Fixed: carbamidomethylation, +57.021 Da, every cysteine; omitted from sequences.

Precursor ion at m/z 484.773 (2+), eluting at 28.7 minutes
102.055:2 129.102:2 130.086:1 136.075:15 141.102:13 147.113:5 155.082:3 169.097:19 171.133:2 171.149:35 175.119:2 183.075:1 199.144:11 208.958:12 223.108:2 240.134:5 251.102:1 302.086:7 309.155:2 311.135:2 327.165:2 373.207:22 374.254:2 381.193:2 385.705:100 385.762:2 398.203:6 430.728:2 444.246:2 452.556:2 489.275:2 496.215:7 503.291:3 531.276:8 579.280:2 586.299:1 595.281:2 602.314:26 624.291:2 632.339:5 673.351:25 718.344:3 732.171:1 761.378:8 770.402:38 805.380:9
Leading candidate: VVPAASAPEK (99%)
Protein's organism: Liquorilactobacillus hordei
Neutral mass: 967.531 Da
Peaks accounted for: 102.055 is immonium E, 129.102 is y1-H2O, 130.086 is y1-NH3, 141.102 is int(PA-CO), 147.113 is y1, 169.097 is int(PA), 171.149 is a2, 199.144 is b2, 240.134 is int(PAA), 327.165 is int(PAAS), 373.207 is y3, 385.705 is y8++, 398.203 is int(PAASA), 444.246 is y4, 531.276 is y5, 602.314 is y6, 673.351 is y7, 770.402 is y8

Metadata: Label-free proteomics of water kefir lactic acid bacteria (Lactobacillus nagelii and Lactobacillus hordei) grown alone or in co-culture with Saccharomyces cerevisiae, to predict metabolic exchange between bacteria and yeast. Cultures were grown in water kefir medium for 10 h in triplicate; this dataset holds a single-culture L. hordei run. Protease: trypsin. Run on Q Exactive HF, fragmented with HCD.